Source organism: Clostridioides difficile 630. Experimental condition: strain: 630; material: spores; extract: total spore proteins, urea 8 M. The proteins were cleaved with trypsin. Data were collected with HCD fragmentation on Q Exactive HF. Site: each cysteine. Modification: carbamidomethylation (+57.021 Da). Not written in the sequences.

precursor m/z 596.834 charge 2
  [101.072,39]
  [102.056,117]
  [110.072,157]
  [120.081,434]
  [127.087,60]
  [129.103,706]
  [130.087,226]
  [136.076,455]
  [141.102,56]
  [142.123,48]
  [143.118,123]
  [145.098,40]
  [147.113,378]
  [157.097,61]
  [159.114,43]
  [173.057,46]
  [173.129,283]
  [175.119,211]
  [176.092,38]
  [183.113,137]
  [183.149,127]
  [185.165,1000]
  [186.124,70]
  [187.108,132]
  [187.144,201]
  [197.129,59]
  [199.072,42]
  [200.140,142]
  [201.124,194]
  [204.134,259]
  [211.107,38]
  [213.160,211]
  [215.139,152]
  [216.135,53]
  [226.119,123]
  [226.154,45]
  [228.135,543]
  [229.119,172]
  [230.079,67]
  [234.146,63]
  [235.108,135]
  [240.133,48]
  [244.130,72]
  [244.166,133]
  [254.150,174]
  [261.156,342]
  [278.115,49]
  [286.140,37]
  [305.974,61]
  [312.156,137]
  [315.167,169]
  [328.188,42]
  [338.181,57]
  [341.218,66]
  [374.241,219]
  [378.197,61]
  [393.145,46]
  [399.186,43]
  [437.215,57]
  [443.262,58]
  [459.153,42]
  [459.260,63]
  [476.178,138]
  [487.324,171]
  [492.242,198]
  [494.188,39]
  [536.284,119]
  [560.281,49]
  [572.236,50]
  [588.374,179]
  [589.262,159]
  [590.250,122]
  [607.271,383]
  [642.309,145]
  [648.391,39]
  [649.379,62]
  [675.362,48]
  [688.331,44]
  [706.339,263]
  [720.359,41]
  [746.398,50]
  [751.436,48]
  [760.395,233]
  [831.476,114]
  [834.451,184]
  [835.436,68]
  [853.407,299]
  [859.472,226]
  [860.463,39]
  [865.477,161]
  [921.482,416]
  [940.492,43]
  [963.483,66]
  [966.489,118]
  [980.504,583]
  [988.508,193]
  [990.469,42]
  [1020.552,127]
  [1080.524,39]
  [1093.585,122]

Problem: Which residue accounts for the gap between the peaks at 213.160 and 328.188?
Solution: The gap is 115.028, which matches aspartate (D), residue mass 115.027.

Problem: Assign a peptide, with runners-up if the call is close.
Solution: VLDNYTLLNK
Estimated confidence: 99%

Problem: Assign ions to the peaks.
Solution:
147.113,y_1
261.156,y_2
374.241,y_3
487.324,y_4
588.374,y_5
751.436,y_6
865.477,y_7
980.504,y_8
1093.585,y_9
213.160,b_2
328.188,b_3
706.339,b_6
129.103,y_1-H2O
130.087,y_1-NH3
244.130,y_2-NH3
963.483,y_8-NH3
688.331,b_6-H2O
185.165,a_2
494.188,internal-DNYT
136.076,Y immonium
Another precursor seems to contribute: INLFVDNGSSK (2+), giving b_2 228.135, y_2 234.146, b_3 341.218, y_4 378.197, y_5 492.242, y_6 607.271, y_8 853.407, y_9 966.489